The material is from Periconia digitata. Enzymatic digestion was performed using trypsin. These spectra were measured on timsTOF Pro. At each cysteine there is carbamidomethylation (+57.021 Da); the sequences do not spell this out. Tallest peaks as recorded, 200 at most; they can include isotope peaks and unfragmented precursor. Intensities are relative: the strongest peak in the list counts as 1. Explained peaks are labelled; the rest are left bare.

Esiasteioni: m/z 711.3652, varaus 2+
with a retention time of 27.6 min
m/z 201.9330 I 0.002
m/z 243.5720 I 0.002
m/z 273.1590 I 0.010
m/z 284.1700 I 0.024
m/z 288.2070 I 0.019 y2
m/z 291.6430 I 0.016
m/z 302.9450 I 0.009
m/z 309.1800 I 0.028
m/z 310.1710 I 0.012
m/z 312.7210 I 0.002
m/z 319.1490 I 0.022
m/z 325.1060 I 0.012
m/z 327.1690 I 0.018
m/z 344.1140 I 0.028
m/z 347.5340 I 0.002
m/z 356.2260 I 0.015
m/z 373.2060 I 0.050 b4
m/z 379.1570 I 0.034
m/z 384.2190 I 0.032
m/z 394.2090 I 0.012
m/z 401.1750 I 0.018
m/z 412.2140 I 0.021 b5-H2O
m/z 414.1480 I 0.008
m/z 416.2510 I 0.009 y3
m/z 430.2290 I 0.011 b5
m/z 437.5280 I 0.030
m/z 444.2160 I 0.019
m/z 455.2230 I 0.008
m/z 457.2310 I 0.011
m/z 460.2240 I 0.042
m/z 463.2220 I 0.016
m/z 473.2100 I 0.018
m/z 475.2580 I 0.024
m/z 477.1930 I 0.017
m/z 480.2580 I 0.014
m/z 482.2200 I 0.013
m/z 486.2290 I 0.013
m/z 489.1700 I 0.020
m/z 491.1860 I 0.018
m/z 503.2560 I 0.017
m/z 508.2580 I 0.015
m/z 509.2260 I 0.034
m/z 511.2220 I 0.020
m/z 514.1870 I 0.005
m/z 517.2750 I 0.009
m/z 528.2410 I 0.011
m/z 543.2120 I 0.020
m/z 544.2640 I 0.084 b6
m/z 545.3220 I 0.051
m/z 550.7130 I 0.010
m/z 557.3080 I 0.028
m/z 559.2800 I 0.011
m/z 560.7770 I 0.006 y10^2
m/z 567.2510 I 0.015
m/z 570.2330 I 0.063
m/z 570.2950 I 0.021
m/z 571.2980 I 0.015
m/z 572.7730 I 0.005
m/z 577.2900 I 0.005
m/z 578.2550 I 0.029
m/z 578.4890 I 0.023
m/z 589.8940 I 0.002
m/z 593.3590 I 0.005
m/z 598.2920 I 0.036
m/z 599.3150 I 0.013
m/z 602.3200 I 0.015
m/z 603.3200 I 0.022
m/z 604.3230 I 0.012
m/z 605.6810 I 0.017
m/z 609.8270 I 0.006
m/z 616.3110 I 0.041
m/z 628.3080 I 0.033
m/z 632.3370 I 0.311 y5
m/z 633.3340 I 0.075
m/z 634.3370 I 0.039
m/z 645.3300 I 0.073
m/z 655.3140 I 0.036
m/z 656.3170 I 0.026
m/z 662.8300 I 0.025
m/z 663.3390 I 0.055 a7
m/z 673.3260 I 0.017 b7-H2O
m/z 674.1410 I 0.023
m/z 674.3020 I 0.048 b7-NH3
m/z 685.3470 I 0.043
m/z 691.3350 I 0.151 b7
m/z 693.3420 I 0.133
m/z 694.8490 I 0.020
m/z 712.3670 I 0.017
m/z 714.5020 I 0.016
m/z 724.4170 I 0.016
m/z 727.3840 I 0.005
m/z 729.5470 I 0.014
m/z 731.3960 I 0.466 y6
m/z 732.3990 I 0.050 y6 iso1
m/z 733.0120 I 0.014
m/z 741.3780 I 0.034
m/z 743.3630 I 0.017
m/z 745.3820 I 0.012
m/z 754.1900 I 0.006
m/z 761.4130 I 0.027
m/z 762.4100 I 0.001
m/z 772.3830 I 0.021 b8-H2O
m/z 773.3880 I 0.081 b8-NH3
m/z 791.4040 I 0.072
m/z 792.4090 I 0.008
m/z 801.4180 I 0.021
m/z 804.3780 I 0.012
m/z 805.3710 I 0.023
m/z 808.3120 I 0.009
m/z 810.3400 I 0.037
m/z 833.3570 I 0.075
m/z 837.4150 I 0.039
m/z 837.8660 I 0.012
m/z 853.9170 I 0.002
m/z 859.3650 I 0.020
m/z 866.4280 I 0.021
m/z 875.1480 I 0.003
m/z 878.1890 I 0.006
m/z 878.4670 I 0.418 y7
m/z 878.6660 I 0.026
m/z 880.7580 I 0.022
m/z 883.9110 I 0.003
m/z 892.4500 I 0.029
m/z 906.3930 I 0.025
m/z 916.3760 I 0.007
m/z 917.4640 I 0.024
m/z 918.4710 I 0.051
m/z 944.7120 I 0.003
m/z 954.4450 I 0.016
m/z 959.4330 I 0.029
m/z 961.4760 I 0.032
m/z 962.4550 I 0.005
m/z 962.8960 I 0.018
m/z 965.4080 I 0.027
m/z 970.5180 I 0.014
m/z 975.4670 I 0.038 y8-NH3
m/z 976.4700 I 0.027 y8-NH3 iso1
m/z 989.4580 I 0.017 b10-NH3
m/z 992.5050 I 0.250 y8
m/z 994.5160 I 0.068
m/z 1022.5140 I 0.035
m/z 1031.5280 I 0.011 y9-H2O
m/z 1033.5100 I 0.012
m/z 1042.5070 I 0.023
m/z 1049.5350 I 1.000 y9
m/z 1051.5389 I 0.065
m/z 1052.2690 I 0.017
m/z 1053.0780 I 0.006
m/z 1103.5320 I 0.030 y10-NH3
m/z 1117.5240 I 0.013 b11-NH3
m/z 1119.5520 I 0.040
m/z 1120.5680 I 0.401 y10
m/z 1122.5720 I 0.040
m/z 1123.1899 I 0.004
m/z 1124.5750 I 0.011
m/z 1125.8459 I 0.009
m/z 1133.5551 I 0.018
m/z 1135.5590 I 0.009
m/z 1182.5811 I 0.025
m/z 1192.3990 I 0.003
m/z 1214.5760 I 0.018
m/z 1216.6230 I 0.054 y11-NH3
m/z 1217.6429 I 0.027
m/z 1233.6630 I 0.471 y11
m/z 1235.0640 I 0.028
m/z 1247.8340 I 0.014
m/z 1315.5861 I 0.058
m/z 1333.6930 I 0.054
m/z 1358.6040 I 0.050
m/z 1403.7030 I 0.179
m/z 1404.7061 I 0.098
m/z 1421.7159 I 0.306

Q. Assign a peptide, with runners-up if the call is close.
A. STLAGNFVSEQIR
Certainty: 99%

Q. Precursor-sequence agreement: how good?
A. A theoretical m/z of 711.3728 puts the error at -10.7 ppm.

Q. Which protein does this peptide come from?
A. Actin (PDIGIT_LOCUS11971, A0A9W4UMS0), residues 223 to 235.